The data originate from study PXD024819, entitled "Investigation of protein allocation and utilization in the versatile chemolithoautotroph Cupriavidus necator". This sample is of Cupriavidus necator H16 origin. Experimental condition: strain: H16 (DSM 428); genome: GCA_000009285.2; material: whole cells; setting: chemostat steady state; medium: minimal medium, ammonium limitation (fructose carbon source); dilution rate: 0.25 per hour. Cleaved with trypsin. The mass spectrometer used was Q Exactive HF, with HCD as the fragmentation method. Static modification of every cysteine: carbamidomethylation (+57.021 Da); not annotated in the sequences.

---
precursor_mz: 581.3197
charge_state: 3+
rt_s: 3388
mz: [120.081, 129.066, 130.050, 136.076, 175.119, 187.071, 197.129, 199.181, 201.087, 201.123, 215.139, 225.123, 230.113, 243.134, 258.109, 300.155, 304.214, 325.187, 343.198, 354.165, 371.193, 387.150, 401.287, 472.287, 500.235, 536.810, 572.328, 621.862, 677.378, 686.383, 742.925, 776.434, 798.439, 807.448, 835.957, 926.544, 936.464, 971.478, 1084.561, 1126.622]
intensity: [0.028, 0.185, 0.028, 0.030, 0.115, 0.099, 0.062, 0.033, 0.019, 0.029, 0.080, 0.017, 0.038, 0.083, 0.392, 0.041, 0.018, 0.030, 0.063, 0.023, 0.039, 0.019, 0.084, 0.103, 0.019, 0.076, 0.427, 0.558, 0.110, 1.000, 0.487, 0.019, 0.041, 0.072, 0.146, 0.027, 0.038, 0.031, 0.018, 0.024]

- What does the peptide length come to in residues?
  16 amino acid residues.

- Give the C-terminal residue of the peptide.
  R (arginine).

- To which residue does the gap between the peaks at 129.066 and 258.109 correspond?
  The gap equals 129.043 and corresponds to glutamate (E), which has a residue mass of 129.043.

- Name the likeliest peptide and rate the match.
  AGEIEVAESAIRDIIR
Probability: 0.99
Close rivals: none found

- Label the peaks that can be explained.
  175.119 = y1; 401.287 = y3; 472.287 = y8(2+); 536.810 = y9(2+); 572.328 = y10(2+); 621.862 = y11(2+); 686.383 = y12(2+); 742.925 = y13(2+); 807.448 = y14(2+); 835.957 = y15(2+); 129.066 = b2; 258.109 = b3; 371.193 = b4; 500.235 = b5; 926.544 = y8-17; 1126.622 = y10-17; 677.378 = y12-18(2+); 798.439 = y14-18(2+); 230.113 = a3; 343.198 = a4; 187.071 = GE internal; 201.087 = AE internal; 215.139 = EI-28 internal; 225.123 = EI-18 internal; 243.134 = EI internal; 300.155 = GEI internal

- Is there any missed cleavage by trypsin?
  Yes; the enzyme missed 1, after R12.

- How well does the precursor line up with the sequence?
  Theoretical m/z 581.3196; mass error +0.1 ppm.

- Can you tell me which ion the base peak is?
  The peak at m/z 686.383 is assigned to y12(2+), which represents the last 12 residues (EVAESAIRDIIR), charge 2+.

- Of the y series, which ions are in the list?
  y1, y3, y8, y9, y10, y11, y12, y13, y14 and y15.